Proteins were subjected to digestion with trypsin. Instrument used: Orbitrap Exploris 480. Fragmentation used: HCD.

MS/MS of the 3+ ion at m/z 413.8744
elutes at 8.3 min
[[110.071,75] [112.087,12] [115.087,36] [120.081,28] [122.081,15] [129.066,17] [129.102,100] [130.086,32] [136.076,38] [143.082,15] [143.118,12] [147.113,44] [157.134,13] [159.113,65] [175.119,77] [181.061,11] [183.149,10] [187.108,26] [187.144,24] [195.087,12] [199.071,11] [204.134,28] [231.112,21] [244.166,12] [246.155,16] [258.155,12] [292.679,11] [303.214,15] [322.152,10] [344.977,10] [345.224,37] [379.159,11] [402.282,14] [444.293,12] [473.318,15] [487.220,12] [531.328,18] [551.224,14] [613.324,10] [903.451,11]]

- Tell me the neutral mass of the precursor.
  1238.601 Da, the result of (m/z minus 1.00728) times 3.

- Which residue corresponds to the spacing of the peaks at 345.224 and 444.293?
  A residue mass of 99.068, that of valine (V), matches the observed gap of 99.069.

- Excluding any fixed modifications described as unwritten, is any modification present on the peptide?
  No.

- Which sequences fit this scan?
  AAGHQDESVVAR
Estimated probability: 0.99

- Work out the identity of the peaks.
  y1+: 175.119
immonium H: 110.071
y3+: 345.224
a2+: 115.087
y5+: 531.328
y2+: 246.155
b2+: 143.082
y4+: 444.293
immonium R-NH3: 112.087
y8+: 903.451

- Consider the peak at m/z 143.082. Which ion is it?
  m/z 143.082 is labelled b2+, which refers to the first 2 residues (AA), charge 1+.

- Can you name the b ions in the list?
  b2.

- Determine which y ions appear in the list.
  y1, y2, y3, y4, y5 and y8.

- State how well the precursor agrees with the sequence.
  The calculated value is m/z 413.8741, and the resulting error is +0.8 ppm.